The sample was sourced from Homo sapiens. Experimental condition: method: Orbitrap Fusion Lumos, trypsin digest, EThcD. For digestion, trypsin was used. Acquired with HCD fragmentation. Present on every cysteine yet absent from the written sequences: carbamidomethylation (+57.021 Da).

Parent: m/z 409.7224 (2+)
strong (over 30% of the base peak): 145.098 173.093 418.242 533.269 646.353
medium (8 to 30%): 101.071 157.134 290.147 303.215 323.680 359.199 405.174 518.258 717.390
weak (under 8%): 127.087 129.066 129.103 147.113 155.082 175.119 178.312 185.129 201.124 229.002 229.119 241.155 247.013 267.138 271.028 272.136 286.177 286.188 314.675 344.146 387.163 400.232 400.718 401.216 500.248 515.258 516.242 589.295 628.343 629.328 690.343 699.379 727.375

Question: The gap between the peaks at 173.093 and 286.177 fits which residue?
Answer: Measured gap 113.084 versus residue mass 113.084: a match to leucine or isoleucine (L/I).

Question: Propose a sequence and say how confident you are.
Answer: TALDDRK (confidence 99%)

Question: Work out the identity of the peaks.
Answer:
129.103,y1-H2O
145.098,a2
147.113,y1
155.082,b2-H2O
157.134,internal AL-CO
173.093,b2
185.129,internal AL
201.124,internal LD-CO
229.119,internal LD
267.138,y4++
272.136,internal DR
286.177,b3
286.188,y2-NH3
303.215,y2
314.675,y5-H2O++
323.680,y5++
344.146,internal LDD
359.199,y6++
387.163,internal DDR
400.232,y3-H2O
400.718,p-H2O++
418.242,y3
500.248,internal LDDR
515.258,y4-H2O
516.242,y4-NH3
533.269,y4
628.343,y5-H2O
629.328,y5-NH3
646.353,y5
699.379,y6-H2O
717.390,y6

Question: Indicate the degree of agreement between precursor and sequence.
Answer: A theoretical m/z of 409.7220 puts the error at +1.1 ppm.